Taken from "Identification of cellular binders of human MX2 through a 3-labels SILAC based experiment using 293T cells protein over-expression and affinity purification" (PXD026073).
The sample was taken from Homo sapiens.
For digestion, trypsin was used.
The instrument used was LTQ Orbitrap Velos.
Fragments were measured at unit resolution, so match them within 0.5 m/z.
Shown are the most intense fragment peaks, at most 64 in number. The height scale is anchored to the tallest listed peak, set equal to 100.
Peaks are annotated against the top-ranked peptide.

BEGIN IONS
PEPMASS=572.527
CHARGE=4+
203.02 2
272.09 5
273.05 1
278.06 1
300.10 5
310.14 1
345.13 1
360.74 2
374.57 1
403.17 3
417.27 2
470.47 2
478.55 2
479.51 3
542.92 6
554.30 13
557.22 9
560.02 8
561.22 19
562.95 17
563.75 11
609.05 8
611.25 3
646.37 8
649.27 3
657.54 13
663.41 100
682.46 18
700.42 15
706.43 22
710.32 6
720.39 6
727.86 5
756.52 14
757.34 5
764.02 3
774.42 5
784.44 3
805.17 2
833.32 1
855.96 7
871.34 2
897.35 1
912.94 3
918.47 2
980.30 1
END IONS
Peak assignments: {"403.17": "y3+", "720.39": "y6+", "360.74": "y6++", "774.42": "y13++", "855.96": "y14++", "912.94": "y15++", "609.05": "y15+++", "663.41": "y16+++", "300.10": "b2+", "646.37": "b10++", "727.86": "b11++", "784.44": "b12++", "657.54": "y16-H2O+++", "272.09": "a2+"}
Peptide matches:
#1 LE(cam)YNYNSHNVYIMADKQK (about even, 55%)
#2 (cam)-LEYNYNSHNVYIMADKQK (less likely, 30%)
Too few site-determining ions to place the modification firmly.
Species: Aequorea victoria | Measured neutral mass: 2286.079 Da